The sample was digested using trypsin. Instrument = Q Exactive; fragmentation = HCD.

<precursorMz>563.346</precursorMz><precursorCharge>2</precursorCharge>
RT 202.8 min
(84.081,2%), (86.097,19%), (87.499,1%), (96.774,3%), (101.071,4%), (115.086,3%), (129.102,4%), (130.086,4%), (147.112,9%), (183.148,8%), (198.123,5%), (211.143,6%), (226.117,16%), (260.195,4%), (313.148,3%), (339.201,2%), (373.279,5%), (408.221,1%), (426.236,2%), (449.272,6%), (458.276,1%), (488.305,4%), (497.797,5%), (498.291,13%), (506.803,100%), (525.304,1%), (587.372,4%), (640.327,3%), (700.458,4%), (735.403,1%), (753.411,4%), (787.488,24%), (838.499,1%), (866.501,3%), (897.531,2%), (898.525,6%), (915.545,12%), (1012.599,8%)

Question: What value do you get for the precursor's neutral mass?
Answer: Using (m/z − 1.00728) × 2, the mass is 1124.677 Da.

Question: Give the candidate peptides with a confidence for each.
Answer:
1. IPQSLVDLLK | 0.99

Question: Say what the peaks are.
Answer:
immonium K-NH3	84.081
immonium L/I	86.097
immonium Q	101.071
y1-H2O	129.102
y1-NH3	130.086
y1	147.112
a2	183.148
internal PQ-CO	198.123
b2	211.143
internal PQ	226.117
y2	260.195
internal PQS	313.148
b3	339.201
y3	373.279
b4-H2O	408.221
b4	426.236
y8-H2O++	449.272
y8++	458.276
y4	488.305
y9-H2O++	497.797
y9-NH3++	498.291
y9++	506.803
internal PQSLV	525.304
y5	587.372
internal PQSLVD	640.327
y6	700.458
b7-H2O	735.403
b7	753.411
y7	787.488
a8	838.499
b8	866.501
y8-H2O	897.531
y8-NH3	898.525
y8	915.545
y9	1012.599

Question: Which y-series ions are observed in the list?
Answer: y1, y2, y3, y4, y5, y6, y7, y8 and y9.